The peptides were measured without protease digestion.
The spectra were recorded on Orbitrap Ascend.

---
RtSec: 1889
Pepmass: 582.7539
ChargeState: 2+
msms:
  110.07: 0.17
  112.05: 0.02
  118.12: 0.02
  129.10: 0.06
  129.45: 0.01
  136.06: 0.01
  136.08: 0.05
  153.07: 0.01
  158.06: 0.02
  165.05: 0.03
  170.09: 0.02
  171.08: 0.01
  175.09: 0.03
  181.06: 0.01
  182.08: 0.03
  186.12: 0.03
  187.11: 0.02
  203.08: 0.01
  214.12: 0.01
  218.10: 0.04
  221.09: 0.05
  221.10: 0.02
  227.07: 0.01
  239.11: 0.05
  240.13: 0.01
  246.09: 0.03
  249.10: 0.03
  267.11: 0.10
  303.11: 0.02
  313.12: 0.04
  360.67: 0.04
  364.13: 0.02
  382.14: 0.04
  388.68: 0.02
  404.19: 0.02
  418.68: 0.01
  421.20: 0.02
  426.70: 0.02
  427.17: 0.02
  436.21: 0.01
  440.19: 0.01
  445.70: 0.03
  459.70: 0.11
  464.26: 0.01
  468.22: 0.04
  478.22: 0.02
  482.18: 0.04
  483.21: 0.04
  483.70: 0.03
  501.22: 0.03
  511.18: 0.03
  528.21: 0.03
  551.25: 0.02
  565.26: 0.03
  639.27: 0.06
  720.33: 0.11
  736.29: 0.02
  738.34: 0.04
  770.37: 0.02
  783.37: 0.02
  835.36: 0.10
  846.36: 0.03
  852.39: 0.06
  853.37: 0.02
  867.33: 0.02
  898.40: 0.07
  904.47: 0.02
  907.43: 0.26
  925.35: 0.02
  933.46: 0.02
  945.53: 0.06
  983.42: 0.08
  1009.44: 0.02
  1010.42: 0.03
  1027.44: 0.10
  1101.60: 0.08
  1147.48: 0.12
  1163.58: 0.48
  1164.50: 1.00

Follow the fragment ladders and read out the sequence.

A precursor at m/z 582.7539 with charge 2+ means a neutral mass of 1163.493 Da.

y series read C-terminus first; origin at water plus a proton (19.018):
y1 182.08: +163.06 = Y
y2 313.12: +131.04 = M
y3 427.17: +114.05 = N
y ion 783.37: +356.20 = a gap, not read here
y ion 898.40: +115.03 = D
y ion 1027.44: +129.04 = E
Last y ion to whole peptide (MH+): 137.06 = H

Start at 1.007 (a proton) and follow the b series from the N-terminus:
b2 267.11: +266.10 = a gap that fits E + H (order open)
b3 382.14: +115.03 = D
b4 511.18: +129.04 = E
b5 639.27: +128.09 = K
b6 738.34: +99.07 = V
b7 852.39: +114.05 = N
b8 983.42: +131.03 = M
Between the last b ion and the whole peptide (MH+ - H2O): 163.07 = Y

Match: HEDEKVNMY, calculated mass 1163.492 Da.

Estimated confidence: confident, 99%
Assigned peaks:
m/z 182.08: y1
m/z 313.12: y2
m/z 427.17: y3
m/z 783.37: y6
m/z 898.40: y7
m/z 1027.44: y8
m/z 267.11: b2
m/z 382.14: b3
m/z 511.18: b4
m/z 639.27: b5
m/z 738.34: b6
m/z 852.39: b7
m/z 426.70: b7++
m/z 983.42: b8
m/z 1009.44: y8-H2O
m/z 1010.42: y8-NH3
m/z 249.10: b2-H2O
m/z 364.13: b3-H2O
m/z 720.33: b6-H2O
m/z 360.67: b6-H2O++
m/z 835.36: b7-NH3
m/z 483.21: b8-H2O++
m/z 483.70: b8-NH3++
m/z 239.11: a2
m/z 1164.50: precursor
m/z 110.07: immonium H
m/z 136.08: immonium Y